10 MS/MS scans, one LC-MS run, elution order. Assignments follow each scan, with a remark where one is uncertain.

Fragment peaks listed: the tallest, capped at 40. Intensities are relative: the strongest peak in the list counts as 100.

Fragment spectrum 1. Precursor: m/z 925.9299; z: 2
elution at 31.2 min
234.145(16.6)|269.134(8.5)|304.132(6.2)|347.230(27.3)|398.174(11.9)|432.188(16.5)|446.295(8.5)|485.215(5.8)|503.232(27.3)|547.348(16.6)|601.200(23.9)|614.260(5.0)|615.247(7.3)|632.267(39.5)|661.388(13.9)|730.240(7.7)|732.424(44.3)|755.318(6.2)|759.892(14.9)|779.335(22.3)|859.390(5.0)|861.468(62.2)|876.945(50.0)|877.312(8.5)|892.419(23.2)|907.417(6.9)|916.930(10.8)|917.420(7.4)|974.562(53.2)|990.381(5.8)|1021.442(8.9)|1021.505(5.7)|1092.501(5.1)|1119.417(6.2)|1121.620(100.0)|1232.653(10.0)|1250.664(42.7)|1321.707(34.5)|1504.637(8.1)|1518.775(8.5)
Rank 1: SFS(ph)QAEFLEANTVLSK [fairly confident, 95%]
Calculated mass: 1849.8499 Da
Error: -2.5 ppm
Explained intensity: 90%
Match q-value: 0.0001
Ions assigned: y2 234.145, b3-H3PO4 304.132, y3 347.230, b4-H3PO4 432.188, y4 446.295, b5-H3PO4 503.232, y5 547.348, b5 601.200, b6-H3PO4 632.267, y6 661.388, b6 730.240, y7 732.424, y14-H3PO4²⁺ 759.892, b7-H3PO4 779.335, y8 861.468, precursor-H3PO4²⁺ 876.945, b7 877.312, b8-H3PO4 892.419, precursor-H2O²⁺ 916.930, precursor-NH3²⁺ 917.420, y9 974.562, b8 990.381, b10-H3PO4 1092.501, y10 1121.620, y11-H2O 1232.653, y11 1250.664, y12 1321.707, b13 1504.637, y14-H3PO4 1518.775

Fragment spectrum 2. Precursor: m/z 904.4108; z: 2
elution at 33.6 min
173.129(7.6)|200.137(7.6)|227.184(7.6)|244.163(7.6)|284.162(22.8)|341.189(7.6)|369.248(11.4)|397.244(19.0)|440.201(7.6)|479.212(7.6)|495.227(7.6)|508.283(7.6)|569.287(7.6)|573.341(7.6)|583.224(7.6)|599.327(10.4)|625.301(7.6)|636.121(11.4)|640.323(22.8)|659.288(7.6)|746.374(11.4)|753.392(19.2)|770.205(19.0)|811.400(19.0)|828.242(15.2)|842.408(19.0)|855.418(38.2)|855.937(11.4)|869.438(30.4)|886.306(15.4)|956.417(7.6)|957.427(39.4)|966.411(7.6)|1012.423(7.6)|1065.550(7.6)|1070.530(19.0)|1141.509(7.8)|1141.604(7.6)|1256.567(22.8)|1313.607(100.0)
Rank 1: T(ph)VTIGDAIDGGEFSFAK [leaning, 80%]; else TVT(ph)IGDAIDGGEFSFAK [doubtful, 15%]
Ions assigned, taking the likeliest candidate: b3-H3PO4 284.162, b4-H3PO4 397.244, y9²⁺ 479.212, b4 495.227, b6-H3PO4 569.287, y5 599.327, b7-H3PO4 640.323, y8 842.408, precursor-H3PO4²⁺ 855.418, y9 957.427, b9 966.411, y10 1070.530, y12 1256.567, y13 1313.607

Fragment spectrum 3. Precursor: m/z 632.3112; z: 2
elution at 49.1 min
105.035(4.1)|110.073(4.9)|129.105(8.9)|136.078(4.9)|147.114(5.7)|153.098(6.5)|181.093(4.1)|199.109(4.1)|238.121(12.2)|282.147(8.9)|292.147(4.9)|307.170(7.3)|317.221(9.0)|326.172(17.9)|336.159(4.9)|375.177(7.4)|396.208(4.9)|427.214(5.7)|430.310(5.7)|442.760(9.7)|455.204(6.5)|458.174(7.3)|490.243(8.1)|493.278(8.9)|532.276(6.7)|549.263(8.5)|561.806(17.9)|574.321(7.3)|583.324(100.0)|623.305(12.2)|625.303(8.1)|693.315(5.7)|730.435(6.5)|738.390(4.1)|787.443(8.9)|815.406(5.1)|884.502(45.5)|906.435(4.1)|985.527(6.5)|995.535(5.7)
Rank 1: T(ph)PTPGHYLGLK [tentative, 60%]; else TPT(ph)PGHYLGLK [tentative, 40%]
Ions assigned, taking the likeliest candidate: immonium H 110.073, immonium Y 136.078, y1 147.114, internal-PT 199.109, b3-H3PO4 282.147, y3 317.221, y4 430.310, y8²⁺ 442.760, internal-PGHY 455.204, internal-PTPGH 490.243, y9²⁺ 493.278, precursor-H3PO4²⁺ 583.324, precursor-H2O²⁺ 623.305, y6 730.435, y7 787.443, y8 884.502, b9-H3PO4 906.435

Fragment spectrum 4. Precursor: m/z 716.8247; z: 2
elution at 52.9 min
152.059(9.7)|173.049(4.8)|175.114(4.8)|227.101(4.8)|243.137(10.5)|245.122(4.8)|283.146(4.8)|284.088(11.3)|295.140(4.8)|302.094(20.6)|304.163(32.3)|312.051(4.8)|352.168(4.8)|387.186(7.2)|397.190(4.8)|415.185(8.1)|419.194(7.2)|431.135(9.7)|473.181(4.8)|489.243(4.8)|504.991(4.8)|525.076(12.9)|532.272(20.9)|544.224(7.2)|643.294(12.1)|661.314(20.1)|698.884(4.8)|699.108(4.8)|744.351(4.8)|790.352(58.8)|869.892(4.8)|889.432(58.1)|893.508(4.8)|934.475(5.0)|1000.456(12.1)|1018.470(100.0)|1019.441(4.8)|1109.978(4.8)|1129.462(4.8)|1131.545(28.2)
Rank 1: DGEIEVEEIDER [confident, 99%]
Calculated mass: 1431.6365 Da
Error: -1.2 ppm
Explained intensity: 74%
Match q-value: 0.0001
Taxon: Arabidopsis thaliana
Ions assigned: b3-H2O 284.088, b3 302.094, y2 304.163, a4 387.186, b4 415.185, y3 419.194, y4 532.272, b5 544.224, b6 643.294, y5 661.314, y6 790.352, y7 889.432, y8-H2O 1000.456, y8 1018.470, y9 1131.545

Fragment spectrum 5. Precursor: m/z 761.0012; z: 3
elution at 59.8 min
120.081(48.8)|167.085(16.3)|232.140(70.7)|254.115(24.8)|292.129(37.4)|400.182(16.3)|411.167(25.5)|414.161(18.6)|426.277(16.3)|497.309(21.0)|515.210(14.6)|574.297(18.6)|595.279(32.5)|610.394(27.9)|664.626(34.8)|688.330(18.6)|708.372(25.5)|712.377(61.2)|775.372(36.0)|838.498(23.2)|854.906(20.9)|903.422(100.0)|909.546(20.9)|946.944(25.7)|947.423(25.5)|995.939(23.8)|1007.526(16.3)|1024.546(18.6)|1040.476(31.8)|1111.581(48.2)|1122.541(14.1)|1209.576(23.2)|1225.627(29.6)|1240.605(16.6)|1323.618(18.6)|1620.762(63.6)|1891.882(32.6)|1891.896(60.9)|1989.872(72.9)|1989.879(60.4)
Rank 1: SGFPSS(ph)PSVDSLHGASNGVADGR [tentative, 40%]; else SGFPSSPS(ph)VDSLHGASNGVADGR [doubtful, 35%]; else SGFPS(ph)SPSVDSLHGASNGVADGR [doubtful, 5%]
Ions assigned, taking the likeliest candidate: immonium F 120.081, y2 232.140, b3 292.129, y6 574.297, y7 688.330, y8 775.372, y10 903.422, y11 1040.476, y13 1240.605, y17-H2O 1620.762, y20-H3PO4 1891.882, y20 1989.872

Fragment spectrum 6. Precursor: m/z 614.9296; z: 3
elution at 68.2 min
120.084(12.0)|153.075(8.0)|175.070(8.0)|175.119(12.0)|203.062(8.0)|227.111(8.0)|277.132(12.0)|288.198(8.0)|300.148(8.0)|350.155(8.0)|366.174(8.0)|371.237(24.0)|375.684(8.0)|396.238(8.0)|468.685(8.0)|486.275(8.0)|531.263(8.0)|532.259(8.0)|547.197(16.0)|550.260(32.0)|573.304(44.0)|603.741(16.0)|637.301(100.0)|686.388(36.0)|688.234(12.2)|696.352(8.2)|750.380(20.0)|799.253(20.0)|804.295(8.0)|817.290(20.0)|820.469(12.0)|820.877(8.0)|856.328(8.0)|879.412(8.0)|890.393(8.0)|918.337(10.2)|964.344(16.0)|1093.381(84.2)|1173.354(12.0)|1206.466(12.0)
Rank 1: DSSC(cam)HTEFEISDM(ox)LR [fairly confident, 90%]
Calculated mass: 1841.7560 Da
Error: +5.9 ppm
Explained intensity: 61%
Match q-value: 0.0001
Ions assigned: a2 175.070, y1 175.119, y2 288.198, y3-CH4SO 371.237, y4-H2O 532.259, b9²⁺ 547.197, y4 550.260, b10²⁺ 603.741, y5 637.301, b6 688.234, y6 750.380, b7-H2O 799.253, b7 817.290, y7 879.412, b8 964.344, b9 1093.381, b10 1206.466

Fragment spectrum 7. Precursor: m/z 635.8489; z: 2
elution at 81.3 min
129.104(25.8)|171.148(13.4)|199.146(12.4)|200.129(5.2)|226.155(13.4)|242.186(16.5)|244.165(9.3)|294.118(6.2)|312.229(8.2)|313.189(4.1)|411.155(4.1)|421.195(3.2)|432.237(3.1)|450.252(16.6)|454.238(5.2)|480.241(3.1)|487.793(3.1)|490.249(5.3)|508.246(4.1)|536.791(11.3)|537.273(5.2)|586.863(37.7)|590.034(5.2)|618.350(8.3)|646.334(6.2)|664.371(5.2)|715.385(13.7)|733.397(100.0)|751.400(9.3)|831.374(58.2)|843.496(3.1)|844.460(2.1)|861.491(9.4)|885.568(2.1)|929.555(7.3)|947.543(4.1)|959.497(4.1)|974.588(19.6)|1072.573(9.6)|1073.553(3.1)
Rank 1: VVLKPVSHS(ph)PK [confident, 98%]
Calculated mass: 1269.6846 Da
Error: -1.1 ppm
Explained intensity: 80%
Ions assigned: y1-H2O 129.104, a2 171.148, b2 199.146, y2-H2O 226.155, internal-LK 242.186, y2 244.165, b3 312.229, y3-H3PO4 313.189, y4-H3PO4 450.252, y8²⁺ 480.241, y9-H3PO4²⁺ 487.793, y9²⁺ 536.791, y5-H3PO4 537.273, precursor-H3PO4²⁺ 586.863, y7-H3PO4 733.397, y7 831.374, b8-NH3 843.496, y8-H3PO4 861.491, b9-H3PO4 929.555, y9-H3PO4 974.588, y9 1072.573

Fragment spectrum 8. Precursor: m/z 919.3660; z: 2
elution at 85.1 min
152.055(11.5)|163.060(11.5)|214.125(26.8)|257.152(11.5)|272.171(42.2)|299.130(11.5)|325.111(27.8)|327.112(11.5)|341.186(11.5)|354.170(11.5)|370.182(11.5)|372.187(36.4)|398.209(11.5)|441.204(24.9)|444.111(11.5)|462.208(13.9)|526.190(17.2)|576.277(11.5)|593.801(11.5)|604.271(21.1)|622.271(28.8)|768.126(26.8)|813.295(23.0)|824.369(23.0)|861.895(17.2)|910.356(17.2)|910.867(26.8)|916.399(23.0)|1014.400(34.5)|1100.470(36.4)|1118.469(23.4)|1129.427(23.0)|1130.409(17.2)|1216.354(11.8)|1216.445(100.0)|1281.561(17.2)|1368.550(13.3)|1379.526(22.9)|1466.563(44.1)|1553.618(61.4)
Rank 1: AAAASSYSDNSGTESS(ph)PR [leaning, 80%]
Ions assigned: b3 214.125, y2 272.171, b5 372.187, b6-H2O 441.204, b7-H2O 604.271, precursor-H2O²⁺ 910.356, precursor-NH3²⁺ 910.867, y9 1014.400, y11-H3PO4 1118.469, y10 1129.427, y11 1216.445, y12-H3PO4 1281.561, y12 1379.526, y13 1466.563, y14 1553.618

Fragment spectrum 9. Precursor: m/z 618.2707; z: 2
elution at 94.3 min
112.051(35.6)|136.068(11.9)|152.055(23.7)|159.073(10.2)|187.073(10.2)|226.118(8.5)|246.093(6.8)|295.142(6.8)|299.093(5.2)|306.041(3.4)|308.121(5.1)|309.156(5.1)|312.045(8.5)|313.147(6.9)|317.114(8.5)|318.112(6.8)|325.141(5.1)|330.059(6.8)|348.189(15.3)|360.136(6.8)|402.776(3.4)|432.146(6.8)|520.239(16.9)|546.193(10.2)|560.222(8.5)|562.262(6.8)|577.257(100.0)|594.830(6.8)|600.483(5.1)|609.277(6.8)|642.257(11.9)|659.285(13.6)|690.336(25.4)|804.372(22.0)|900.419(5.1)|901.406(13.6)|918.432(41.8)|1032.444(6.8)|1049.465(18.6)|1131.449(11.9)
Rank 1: DAMNNLGGDSNK [confident, 99%]
Calculated mass: 1234.5248 Da
Error: +1.6 ppm
Explained intensity: 63%
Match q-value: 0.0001
Taxon: Arabidopsis thaliana
Ions assigned: b2 187.073, internal-MN 246.093, b3 318.112, y3 348.189, internal-MNN 360.136, y5 520.239, b5 546.193, y6-NH3 560.222, y6 577.257, b6-NH3 642.257, b6 659.285, y7 690.336, y8 804.372, y9-H2O 900.419, y9-NH3 901.406, y9 918.432, y10-NH3 1032.444, y10 1049.465

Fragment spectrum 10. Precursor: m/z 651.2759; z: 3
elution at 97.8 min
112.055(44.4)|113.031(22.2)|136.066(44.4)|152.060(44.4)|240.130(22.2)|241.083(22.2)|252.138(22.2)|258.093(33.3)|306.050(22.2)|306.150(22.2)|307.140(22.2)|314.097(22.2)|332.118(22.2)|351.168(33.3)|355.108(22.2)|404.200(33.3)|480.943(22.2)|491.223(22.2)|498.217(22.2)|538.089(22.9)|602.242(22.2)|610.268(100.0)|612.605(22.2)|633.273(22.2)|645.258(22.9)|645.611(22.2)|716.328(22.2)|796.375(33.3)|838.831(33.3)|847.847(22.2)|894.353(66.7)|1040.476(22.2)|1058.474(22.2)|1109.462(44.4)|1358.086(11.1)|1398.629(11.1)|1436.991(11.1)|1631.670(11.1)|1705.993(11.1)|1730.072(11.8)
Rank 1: EKEEEQDGLSVHS(ph)PC(cam)K [fairly confident, 85%]; else EKEEEQDGLS(ph)VHSPC(cam)K [doubtful, 5%]
Calculated mass: 1950.8030 Da
Error: +1.5 ppm
Explained intensity: 15%
Ions assigned, taking the likeliest candidate: y3 404.200, precursor-NH3³⁺ 645.611, y14²⁺ 847.847, y7 894.353, b9 1058.474

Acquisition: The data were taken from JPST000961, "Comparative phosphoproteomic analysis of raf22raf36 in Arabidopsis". Sampled organism(s): Arabidopsis thaliana. The study examines how the Raf-like kinases Raf36 and Raf22, which act downstream of SnRK2 kinases, shape abscisic acid (ABA) signalling in Arabidopsis. Phosphoproteomes of wild-type and raf22raf36-1 double mutant plants were compared to find proteins phosphorylated downstream of these kinases. The proteins had been digested by trypsin. Instrument for these spectra: TripleTOF 5600.